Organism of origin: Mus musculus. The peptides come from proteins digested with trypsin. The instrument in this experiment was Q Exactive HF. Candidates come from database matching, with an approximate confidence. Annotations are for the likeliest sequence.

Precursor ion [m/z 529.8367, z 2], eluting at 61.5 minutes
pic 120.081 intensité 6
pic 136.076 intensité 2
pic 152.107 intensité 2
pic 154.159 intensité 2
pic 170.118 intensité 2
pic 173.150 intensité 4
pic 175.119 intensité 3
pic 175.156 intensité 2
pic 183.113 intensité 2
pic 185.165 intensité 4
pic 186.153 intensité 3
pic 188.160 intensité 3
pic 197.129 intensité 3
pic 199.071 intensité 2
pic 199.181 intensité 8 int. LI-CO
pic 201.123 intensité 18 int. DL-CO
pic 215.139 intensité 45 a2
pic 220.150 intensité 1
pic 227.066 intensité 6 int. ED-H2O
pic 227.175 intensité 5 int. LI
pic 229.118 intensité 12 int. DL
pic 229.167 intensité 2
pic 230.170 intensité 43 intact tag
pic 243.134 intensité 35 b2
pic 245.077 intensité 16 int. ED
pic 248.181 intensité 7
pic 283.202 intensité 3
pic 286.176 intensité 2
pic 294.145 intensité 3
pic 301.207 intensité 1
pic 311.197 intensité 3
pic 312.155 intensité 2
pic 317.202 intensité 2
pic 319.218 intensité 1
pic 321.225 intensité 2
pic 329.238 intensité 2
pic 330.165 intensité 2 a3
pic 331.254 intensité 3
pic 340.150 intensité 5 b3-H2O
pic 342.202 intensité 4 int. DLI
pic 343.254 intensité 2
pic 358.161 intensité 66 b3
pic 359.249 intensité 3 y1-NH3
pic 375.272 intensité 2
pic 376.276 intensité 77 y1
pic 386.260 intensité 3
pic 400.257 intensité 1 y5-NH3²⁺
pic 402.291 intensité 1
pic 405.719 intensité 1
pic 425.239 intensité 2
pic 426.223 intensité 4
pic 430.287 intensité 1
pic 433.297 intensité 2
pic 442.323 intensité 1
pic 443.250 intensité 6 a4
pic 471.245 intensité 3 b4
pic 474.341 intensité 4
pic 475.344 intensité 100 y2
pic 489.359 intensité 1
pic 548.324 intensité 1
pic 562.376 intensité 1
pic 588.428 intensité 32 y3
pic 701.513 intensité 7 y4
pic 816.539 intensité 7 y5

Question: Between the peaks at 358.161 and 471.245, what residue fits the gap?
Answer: The gap amounts to 113.084; the matching residue is leucine or isoleucine (L/I) at residue mass 113.084.

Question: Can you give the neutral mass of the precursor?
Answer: First m/z − 1.00728, then × 2: 1057.659 Da.

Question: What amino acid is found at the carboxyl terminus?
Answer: Lysine (K)

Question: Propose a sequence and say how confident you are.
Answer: LEDLIVK(+229.16)
Confidence: 95%

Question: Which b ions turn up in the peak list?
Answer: b2, b3 and b4.